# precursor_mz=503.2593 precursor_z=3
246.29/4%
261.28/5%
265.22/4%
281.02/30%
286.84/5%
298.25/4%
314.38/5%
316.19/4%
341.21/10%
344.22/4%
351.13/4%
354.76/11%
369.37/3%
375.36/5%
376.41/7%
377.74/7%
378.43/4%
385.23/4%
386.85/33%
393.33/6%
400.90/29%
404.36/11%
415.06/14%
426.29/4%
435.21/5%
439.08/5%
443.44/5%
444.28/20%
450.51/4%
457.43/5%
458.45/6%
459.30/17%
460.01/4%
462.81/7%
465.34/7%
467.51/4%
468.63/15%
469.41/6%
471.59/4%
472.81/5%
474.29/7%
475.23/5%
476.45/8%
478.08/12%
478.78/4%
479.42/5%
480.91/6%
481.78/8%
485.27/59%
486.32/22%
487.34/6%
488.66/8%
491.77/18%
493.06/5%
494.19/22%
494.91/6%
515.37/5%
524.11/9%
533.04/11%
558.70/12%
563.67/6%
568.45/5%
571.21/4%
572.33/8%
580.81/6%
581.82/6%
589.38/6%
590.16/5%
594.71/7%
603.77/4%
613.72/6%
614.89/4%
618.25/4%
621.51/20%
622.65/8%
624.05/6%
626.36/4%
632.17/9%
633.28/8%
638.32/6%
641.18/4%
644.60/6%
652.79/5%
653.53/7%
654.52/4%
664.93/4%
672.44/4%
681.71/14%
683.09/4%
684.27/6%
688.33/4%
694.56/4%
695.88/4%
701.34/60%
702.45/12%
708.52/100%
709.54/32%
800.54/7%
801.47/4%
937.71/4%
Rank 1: DSQIQEVSDLFVK, probability 99%
Modified residues: none
Elemental formula: C66H106N16O24
Explained intensity: 38%
Backbone bonds with an ion: 8 of 12
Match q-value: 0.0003
Measured neutral mass: 1506.756 Da
Order not shown by the fragments: D1-I4, D9-L10
Fragment matches: 246.29 y_2; 354.76 y_6²⁺; 393.33 y_3; 400.90 b_7²⁺; 404.36 y_7²⁺; 444.28 b_4 or b_8²⁺; 533.04 y_9²⁺; 558.70 b_10²⁺; 572.33 b_5; 621.51 y_5; 622.65 y_5 M+1; 632.17 b_11²⁺; 681.71 b_12²⁺; 701.34 b_6; 702.45 b_6 M+1; 708.52 y_6; 709.54 y_6 M+1; 800.54 b_7; 801.47 b_7 M+1

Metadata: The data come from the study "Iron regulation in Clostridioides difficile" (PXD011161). The sample comes from Clostridioides difficile 050-P50-2011. Recorded for this sample: material: cells (cytoplasmic proteome); genotype: wild type; treatment: low iron; dose: 0.2 µM iron; time: exponential growth phase; medium: Clostridium difficile minimal medium (CDMM). Protein digestion was performed with trypsin. Instrument: LTQ Orbitrap Elite, CID. Fragment masses are of low resolution, good to about 0.5 m/z.